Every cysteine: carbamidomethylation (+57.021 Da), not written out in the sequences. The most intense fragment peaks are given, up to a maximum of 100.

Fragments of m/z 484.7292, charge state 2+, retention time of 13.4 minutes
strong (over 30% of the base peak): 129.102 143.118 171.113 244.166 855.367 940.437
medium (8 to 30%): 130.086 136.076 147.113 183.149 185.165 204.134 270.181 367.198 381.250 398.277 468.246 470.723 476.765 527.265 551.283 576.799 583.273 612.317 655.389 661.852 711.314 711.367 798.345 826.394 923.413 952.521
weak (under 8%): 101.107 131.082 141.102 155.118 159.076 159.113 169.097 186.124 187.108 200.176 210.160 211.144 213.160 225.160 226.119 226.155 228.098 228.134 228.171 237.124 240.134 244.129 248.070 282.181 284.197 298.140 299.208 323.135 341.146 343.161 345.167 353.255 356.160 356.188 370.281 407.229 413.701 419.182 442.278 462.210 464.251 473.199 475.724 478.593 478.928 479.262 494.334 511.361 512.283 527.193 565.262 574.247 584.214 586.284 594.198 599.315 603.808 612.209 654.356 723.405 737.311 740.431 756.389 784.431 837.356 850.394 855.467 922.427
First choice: IGSCSGYPK
Est. probability: 0.99
PTMs: only the fixed ones
Mass error: +0.5 ppm
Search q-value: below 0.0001
Measured neutral mass: 967.444 Da
Residues the ladder does not order: none
Peak assignments:
101.107,K immonium
129.102,y1-H2O
130.086,y1-NH3
136.076,Y immonium
143.118,a2
147.113,y1
171.113,b2
226.155,y2-H2O
240.134,b3-H2O
244.166,y2
356.160,y6++
407.229,y3
419.182,y8-H2O++
464.251,y4
475.724,parent-H2O++
551.283,y5
711.314,y6
798.345,y7
837.356,y8-H2O
855.367,y8

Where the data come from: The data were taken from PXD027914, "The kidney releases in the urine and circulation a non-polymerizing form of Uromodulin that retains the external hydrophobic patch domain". Sample conditions: organism: Homo sapiens; method: Orbitrap Fusion Lumos, trypsin digest, EThcD. The digest was prepared with trypsin. Fragmentation mode: HCD.